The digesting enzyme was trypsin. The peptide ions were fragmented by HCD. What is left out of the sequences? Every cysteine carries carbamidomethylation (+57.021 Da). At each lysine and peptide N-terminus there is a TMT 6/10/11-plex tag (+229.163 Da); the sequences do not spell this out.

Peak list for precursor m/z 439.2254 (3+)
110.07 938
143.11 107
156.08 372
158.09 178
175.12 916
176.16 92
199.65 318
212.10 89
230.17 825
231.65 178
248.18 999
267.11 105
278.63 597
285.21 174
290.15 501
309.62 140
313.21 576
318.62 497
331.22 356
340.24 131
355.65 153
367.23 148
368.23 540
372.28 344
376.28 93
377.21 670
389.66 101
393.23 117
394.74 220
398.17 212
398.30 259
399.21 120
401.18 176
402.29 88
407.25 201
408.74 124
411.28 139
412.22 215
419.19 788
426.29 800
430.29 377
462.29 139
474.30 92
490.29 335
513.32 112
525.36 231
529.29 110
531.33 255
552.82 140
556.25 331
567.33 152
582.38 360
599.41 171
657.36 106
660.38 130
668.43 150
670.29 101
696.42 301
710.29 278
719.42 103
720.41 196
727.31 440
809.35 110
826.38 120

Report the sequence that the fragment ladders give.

A neutral mass of 1314.654 Da follows from the precursor at m/z 439.2254 with charge 3+.

From the C-terminus, the y series, with water plus one proton (19.018) as its origin:
y1 175.12: +156.10 = R
y2 290.15: +115.03 = D
y3 419.19: +129.04 = E
y4 556.25: +137.06 = H
y5 670.29: +114.04 = N
y6 727.31: +57.02 = G
y7 826.38: +99.07 = V
The last y ion falls 489.28 short of MH+, which corresponds to a gap, perhaps L/I + M(+15.99), or P + Y, after taking off the terminal +229.16

b ladder, starting at 1.007 for a proton, read from the N-terminus:
b1 377.21: +376.20 = M(+15.99) with the terminal +229.16
b2 490.29: +113.08 = L/I

The spectrum matches M[Oxidation]IVGNHEDR, whose calculated mass is 1314.655 Da. The masses do not tell L from I, so that choice is not read from the ladders.

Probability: 0.99
What each peak is: imm(H) 110.07; y1-NH3 158.09; y1 175.12; tag ion 230.17; y4²⁺ 278.63; y2 290.15; y6-NH3²⁺ 355.65; b1 377.21; y3-H2O 401.18; y3 419.19; b2-CH4SO 426.29; a2 462.29; b2 490.29; b3-CH4SO 525.36; y4 556.25; b4-CH4SO 582.38; y5 670.29; b5-CH4SO 696.42; y6-NH3 710.29; y6 727.31; y7-NH3 809.35; y7 826.38